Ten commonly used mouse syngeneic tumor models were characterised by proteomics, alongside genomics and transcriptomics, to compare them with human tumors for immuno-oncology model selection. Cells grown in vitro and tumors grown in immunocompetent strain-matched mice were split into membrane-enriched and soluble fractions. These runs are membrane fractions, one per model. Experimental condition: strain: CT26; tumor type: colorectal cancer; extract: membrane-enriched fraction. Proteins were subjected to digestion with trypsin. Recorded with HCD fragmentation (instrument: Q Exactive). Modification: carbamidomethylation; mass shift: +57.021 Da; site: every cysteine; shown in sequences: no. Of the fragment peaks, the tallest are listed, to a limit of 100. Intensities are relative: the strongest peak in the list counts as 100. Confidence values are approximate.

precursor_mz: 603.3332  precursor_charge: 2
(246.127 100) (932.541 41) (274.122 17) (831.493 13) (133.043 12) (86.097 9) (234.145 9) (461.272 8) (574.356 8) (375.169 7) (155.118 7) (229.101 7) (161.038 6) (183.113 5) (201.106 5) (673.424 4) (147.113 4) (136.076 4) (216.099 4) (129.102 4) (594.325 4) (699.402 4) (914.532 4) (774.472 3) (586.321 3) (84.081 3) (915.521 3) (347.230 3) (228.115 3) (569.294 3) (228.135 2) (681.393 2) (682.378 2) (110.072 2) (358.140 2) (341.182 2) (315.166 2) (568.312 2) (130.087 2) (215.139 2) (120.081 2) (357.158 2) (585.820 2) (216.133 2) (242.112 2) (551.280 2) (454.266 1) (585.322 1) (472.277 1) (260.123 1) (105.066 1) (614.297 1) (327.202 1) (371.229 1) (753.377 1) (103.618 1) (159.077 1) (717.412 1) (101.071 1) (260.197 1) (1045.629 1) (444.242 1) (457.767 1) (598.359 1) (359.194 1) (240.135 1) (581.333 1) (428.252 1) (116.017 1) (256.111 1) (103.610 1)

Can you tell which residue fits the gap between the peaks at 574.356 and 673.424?
The observed gap, 99.068, agrees with the residue mass of valine (V), 99.068.

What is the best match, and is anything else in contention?
CITGTVLNISK
ID confidence: 0.99

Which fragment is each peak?
y1 +K: 147.113
y2 +S: 234.145
y3 +I: 347.230
y4 +N: 461.272
y5 +L: 574.356
y6 +V: 673.424
y7 +T: 774.472
y8 +G: 831.493
y9 +T: 932.541
y10 +I: 1045.629
b2 +CI: 274.122
b3 +T: 375.169
y1-H2O: 129.102
y1-NH3: 130.087
y2-H2O: 216.133
y4-NH3: 444.242
y9-H2O: 914.532
y9-NH3: 915.521
y9-H2O++: 457.767
b2-H2O: 256.111
b3-H2O: 357.158
b6-H2O: 614.297
a1: 133.043
a2: 246.127
p-H2O++: 594.325
int(TG): 159.077
int(IT): 215.139
int(LN): 228.135
int(TGT-H2O): 242.112
int(TGT): 260.123
int(NIS): 315.166
int(VLN): 327.202
int(TGTV): 359.194
int(GTVL): 371.229
int(TVLN): 428.252
imm K-NH3: 84.081
imm L/I: 86.097